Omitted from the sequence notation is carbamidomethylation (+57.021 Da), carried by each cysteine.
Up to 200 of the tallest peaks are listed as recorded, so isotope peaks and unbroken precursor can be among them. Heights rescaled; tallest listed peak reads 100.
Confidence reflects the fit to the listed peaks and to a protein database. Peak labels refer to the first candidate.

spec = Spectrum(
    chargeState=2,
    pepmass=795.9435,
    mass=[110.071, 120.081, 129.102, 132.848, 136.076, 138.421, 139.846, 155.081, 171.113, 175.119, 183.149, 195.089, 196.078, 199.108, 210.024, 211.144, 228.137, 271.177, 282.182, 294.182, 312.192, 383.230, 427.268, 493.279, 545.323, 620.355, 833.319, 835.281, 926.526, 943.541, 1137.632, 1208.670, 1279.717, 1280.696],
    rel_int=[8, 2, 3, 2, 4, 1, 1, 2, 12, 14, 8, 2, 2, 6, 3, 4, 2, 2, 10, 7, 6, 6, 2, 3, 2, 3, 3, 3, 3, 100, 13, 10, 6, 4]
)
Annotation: y1 175.12, y8 943.54, y10 1137.63, y11 1208.67, y12 1279.72, b2 199.11, b3 312.19, b4 383.23, y2-NH3 271.18, y8-NH3 926.53, b3-H2O 294.18, b6-H2O 493.28, a2 171.11, int(PI-CO) 183.15, int(GH) 195.09, int(PI) 211.14, int(NL) 228.14, int(PIA) 282.18, imm. H 110.07
Rank 1: TPIAAGHPSMNLLLR, fairly confident, 90%
Molecular formula: C70H119N21O19S | Calculated monoisotopic mass: 1589.8712 Da | Error: +0.8 ppm | Matched intensity: 85% | Bonds covered: 6 of 14 | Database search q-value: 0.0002 | Protein: Isocitrate dehydrogenase [NAD] subunit alpha, mitochondrial (Idh3a, Q9D6R2) | Position in protein: 101-115 | Taxon: Mus musculus | Measured neutral mass: 1589.872 Da

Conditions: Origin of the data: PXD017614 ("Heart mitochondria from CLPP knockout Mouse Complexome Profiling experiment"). Organism(s): Mus musculus. Experimental condition: material: heart mitochondria; extract: digitonin, BN-PAGE gel slices. For digestion, trypsin was used. MS instrument: Q Exactive. These are deconvoluted peaks, so an ion of higher charge, the precursor included, can appear at its 1+ m/z.